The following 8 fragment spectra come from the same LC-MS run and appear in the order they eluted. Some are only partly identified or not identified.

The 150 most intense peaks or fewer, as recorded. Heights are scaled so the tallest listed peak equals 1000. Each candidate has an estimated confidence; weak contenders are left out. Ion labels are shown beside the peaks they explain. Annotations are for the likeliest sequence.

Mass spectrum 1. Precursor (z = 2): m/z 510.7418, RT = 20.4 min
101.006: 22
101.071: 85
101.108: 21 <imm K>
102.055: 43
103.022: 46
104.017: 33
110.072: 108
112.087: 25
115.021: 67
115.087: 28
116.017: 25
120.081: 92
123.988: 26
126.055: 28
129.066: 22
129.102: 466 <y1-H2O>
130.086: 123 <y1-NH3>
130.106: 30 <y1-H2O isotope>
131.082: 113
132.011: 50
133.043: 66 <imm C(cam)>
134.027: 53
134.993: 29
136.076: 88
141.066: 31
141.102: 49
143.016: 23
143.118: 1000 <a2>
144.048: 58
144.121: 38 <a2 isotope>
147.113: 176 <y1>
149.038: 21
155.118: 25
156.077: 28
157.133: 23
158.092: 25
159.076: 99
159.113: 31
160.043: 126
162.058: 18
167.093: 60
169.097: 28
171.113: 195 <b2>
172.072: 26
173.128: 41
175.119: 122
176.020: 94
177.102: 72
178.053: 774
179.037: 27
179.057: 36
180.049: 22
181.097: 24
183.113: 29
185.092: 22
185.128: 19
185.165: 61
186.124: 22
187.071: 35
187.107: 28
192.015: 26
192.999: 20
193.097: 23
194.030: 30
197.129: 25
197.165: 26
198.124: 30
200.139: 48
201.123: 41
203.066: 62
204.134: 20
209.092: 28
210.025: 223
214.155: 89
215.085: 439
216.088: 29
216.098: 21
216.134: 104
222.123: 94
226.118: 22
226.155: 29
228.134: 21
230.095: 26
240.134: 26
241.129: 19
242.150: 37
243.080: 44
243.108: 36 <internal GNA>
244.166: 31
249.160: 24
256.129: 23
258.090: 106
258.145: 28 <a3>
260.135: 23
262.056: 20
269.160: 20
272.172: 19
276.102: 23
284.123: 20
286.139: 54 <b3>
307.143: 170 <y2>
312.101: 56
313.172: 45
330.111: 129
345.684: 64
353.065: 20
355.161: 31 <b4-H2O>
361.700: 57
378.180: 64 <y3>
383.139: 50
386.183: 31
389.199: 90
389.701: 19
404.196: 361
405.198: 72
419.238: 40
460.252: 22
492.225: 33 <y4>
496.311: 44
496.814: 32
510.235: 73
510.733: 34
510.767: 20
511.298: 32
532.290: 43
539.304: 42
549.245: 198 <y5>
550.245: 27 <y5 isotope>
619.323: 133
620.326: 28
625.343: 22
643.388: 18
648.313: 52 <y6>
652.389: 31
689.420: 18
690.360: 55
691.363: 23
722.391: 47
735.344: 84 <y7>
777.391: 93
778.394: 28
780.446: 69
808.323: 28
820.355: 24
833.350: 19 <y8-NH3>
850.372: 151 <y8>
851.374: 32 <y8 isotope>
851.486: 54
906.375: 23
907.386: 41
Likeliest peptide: GIDSVGNAC(+57.02)K
Chance of being right: 0.99
Competing matches: none found
Calculated monoisotopic mass: 1019.4706 Da | Precursor error: -1.5 ppm | Cleavages seen: 8 of 9 | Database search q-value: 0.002

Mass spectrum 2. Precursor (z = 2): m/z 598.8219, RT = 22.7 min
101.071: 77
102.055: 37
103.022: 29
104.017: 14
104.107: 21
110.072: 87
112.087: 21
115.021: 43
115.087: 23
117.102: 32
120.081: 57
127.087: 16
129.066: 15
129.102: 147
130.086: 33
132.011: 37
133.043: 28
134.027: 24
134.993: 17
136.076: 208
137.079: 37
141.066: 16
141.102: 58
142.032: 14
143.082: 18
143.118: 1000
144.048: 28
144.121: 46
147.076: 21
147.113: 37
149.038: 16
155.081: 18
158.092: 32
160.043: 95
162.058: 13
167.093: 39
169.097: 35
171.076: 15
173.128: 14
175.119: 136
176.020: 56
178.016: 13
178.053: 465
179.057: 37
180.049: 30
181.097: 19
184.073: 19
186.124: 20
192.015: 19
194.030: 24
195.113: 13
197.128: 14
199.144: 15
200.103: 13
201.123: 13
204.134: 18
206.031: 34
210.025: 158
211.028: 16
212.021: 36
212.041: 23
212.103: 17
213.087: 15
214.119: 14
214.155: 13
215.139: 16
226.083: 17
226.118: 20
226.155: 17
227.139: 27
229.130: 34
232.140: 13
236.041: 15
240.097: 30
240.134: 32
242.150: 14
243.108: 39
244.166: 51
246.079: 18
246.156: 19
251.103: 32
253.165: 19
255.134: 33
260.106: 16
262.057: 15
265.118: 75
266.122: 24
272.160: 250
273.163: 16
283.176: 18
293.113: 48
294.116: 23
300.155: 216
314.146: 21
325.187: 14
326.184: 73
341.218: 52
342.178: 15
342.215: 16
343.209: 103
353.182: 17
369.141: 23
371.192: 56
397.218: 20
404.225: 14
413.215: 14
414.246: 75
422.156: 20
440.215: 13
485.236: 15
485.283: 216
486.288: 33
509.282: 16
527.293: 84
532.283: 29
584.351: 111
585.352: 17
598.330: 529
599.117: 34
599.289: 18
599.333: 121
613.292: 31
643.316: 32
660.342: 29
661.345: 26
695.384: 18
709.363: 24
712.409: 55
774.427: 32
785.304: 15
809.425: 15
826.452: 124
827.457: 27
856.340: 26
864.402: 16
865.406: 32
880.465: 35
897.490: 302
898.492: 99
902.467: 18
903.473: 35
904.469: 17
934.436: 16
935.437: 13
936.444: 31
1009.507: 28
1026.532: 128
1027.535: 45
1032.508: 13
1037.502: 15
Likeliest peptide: not identified

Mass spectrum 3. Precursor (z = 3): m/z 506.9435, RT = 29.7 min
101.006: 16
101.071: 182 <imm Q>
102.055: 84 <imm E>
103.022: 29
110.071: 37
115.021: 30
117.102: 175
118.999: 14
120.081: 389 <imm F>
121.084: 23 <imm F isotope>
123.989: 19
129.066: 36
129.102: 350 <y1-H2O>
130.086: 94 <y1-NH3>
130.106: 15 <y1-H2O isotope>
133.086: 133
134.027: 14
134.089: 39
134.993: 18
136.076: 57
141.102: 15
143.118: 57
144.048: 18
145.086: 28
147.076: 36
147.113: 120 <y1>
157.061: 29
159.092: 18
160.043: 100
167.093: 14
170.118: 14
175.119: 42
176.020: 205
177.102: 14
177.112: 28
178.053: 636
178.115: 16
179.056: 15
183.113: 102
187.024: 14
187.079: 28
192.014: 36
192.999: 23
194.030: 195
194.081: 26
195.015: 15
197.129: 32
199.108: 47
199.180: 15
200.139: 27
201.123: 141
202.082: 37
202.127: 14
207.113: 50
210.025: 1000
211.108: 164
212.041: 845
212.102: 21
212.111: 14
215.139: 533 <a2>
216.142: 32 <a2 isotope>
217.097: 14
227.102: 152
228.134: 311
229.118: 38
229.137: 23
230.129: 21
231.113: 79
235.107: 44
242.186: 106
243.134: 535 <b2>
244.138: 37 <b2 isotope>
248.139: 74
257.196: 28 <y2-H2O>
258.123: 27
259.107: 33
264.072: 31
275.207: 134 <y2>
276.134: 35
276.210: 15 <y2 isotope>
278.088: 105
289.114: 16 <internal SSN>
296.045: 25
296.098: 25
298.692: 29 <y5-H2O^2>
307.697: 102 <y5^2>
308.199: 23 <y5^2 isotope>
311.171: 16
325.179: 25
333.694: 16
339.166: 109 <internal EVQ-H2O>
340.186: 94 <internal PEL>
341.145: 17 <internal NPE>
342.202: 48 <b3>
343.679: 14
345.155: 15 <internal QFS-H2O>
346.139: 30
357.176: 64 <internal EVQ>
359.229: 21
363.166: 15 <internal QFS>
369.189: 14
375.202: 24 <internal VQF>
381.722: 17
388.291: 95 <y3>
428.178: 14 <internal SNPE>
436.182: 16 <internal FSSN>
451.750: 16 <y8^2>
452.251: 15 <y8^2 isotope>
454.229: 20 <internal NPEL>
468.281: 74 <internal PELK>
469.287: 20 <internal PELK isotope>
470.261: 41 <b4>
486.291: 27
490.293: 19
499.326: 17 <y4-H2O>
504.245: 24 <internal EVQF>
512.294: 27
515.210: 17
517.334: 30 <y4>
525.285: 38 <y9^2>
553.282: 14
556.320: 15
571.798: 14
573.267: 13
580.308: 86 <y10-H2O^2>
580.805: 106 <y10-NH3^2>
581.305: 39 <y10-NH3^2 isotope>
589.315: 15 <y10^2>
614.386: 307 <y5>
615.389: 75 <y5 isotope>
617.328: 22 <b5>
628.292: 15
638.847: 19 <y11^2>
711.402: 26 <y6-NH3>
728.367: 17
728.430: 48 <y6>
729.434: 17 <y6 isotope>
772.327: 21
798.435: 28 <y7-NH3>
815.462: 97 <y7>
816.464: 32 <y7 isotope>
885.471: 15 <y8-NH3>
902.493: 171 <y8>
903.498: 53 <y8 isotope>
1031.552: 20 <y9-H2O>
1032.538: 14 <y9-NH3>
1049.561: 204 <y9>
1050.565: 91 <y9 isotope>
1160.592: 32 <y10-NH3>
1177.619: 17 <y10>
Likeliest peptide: IEVQFSSNPELKK
Chance of being right: 0.99
Competing matches: none found
Calculated monoisotopic mass: 1517.8090 Da | Precursor error: -0.2 ppm | Cleavages seen: 11 of 12 | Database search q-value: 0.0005

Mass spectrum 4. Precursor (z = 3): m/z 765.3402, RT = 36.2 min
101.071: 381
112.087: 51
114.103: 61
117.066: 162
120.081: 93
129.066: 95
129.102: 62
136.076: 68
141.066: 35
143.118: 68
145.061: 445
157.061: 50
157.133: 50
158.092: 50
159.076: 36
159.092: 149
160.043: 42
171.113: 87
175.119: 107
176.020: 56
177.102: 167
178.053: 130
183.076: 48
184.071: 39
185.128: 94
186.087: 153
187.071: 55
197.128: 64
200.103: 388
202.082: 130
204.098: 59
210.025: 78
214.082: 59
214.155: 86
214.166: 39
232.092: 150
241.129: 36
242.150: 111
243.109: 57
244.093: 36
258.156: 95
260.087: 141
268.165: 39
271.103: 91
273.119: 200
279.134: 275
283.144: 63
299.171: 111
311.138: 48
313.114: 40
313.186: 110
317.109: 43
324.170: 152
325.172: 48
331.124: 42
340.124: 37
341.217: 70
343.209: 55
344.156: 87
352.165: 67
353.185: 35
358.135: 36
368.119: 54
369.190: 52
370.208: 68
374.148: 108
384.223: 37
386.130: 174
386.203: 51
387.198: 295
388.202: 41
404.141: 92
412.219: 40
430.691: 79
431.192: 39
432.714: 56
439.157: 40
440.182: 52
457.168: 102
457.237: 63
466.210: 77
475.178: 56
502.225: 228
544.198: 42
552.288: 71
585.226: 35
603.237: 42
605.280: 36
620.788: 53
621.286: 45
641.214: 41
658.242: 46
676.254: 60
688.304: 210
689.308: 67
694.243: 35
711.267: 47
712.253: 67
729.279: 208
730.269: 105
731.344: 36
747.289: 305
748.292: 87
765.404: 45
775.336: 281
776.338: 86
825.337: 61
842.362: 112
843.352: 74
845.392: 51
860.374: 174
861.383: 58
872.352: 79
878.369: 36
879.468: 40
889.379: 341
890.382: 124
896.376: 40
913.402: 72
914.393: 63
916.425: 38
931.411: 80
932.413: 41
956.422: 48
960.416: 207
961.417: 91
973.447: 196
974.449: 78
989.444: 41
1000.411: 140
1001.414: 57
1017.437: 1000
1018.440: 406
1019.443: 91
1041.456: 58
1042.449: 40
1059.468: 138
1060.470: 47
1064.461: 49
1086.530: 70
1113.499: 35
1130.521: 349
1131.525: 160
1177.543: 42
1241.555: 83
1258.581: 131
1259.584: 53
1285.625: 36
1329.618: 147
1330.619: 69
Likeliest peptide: no confident match

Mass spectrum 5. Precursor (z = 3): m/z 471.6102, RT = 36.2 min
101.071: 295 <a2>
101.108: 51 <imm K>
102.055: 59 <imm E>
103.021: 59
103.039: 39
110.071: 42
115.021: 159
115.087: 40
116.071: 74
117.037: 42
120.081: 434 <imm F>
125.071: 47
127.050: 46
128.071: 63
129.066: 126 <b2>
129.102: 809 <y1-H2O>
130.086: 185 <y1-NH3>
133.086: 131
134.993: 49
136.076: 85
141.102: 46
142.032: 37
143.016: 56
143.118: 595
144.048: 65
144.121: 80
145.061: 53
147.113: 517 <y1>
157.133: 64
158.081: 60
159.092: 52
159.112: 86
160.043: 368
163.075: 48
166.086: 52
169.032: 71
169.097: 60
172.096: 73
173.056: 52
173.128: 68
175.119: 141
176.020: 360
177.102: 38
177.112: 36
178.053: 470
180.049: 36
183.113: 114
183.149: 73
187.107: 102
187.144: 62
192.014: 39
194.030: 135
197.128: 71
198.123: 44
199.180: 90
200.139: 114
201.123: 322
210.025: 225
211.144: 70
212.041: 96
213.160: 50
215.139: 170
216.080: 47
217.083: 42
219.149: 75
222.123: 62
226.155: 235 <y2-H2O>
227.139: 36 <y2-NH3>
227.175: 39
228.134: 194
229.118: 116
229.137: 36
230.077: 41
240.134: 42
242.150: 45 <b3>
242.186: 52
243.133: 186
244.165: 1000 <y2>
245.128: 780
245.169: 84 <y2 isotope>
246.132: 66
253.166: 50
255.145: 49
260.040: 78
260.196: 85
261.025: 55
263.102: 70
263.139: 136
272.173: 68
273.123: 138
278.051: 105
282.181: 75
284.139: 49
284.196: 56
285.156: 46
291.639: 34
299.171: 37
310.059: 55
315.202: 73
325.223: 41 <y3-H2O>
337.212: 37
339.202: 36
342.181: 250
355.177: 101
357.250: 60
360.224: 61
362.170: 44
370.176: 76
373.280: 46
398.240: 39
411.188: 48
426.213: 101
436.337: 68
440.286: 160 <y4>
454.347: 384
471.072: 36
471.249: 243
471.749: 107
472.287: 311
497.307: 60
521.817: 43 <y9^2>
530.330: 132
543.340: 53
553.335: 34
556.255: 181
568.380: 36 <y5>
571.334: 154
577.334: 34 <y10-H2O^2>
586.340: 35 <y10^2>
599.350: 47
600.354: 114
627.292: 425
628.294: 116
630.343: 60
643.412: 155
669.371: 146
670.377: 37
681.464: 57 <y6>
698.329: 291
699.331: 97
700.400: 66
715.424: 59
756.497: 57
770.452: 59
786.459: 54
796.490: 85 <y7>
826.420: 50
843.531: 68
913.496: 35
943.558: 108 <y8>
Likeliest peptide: GAIEVFDLKPVPK
Chance of being right: 0.95
Competing matches: none found
Calculated monoisotopic mass: 1411.8075 Da | Precursor error: +0.9 ppm | Cleavages seen: 10 of 12 | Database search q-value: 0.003

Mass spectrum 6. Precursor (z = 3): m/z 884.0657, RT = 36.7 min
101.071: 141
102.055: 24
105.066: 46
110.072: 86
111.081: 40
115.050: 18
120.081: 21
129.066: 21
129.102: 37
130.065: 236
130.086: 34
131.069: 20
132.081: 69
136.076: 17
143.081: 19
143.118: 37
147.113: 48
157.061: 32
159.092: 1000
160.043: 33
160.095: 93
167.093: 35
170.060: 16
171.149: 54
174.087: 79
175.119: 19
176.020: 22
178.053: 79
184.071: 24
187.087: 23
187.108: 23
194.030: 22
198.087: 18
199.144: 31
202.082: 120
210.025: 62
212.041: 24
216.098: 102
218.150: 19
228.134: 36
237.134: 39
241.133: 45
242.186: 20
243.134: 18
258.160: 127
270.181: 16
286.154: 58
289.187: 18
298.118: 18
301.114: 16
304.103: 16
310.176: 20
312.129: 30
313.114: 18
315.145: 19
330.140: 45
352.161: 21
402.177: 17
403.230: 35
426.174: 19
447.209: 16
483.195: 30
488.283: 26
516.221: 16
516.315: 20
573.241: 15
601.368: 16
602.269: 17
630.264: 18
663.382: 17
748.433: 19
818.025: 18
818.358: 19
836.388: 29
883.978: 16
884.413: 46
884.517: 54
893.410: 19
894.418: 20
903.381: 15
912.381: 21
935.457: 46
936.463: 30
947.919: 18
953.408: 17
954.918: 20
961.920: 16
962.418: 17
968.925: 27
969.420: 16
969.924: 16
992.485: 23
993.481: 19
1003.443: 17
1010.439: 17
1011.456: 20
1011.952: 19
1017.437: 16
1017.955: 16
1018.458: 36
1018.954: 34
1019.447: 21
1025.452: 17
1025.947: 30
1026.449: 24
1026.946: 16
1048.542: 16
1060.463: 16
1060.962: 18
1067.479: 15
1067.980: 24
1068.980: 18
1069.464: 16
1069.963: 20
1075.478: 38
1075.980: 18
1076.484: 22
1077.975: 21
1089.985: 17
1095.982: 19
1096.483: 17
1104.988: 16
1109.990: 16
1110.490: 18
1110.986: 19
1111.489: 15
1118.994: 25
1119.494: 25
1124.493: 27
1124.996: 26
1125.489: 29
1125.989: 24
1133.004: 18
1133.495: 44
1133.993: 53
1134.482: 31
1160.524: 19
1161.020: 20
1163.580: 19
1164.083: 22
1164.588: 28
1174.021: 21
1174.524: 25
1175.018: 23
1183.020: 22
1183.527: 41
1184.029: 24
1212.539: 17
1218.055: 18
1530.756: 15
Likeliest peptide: no reliable match

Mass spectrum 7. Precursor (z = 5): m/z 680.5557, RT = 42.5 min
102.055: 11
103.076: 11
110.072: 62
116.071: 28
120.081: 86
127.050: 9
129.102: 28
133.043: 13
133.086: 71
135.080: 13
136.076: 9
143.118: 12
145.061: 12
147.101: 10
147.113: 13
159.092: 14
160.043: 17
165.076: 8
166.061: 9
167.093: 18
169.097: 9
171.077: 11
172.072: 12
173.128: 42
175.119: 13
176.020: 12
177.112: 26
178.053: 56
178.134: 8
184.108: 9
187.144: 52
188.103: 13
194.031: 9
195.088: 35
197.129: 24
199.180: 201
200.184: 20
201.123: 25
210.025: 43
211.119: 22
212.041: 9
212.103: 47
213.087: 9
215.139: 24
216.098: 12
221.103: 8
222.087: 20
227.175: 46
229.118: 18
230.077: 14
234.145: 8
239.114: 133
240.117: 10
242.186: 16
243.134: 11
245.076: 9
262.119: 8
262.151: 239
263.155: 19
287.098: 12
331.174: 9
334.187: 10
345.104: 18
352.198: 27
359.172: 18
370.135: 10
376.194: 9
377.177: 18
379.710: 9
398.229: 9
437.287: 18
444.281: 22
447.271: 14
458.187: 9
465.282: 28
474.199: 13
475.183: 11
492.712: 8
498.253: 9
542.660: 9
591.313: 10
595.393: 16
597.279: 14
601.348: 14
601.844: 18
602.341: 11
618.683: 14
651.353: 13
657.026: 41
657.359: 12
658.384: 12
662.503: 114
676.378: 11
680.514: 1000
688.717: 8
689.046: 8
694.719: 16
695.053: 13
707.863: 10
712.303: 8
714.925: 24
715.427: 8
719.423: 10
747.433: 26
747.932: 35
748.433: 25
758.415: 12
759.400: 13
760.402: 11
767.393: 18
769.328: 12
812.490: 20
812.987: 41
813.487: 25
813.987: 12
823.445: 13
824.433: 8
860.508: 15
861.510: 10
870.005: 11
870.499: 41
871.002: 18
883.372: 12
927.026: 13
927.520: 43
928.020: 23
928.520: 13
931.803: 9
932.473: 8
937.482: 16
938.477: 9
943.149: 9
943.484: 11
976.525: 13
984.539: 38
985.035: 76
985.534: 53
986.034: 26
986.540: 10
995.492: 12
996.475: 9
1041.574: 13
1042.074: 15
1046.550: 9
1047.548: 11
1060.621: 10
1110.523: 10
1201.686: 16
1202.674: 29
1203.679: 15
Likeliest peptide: unassigned

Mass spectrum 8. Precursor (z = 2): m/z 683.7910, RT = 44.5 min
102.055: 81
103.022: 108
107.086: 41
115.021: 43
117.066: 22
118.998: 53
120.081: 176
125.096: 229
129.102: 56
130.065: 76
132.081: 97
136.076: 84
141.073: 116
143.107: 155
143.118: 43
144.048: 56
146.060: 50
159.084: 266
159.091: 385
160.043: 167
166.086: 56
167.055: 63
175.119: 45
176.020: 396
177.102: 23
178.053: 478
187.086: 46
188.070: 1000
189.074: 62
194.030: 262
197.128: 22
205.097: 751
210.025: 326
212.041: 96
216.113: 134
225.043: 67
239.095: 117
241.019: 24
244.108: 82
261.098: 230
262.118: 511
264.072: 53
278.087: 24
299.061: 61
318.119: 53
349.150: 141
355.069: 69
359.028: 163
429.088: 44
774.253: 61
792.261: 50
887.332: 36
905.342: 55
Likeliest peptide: none found

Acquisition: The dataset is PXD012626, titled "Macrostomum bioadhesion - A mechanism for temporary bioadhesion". Sample from Macrostomum lignano. Footprint, tail tissue or PNA pull-down proteins reduced (DTT), alkylated (iodoacetamide), digested with trypsin, chymotrypsin, V8, LysC or LysN, ZipTip C18 cleanup; nano-HPLC C18 column coupled to Q Exactive. The sample: strain: DV1; material: adhesive footprints. Digestion of the proteins employed trypsin. The mass spectrometer used was Q Exactive, with HCD as the fragmentation method.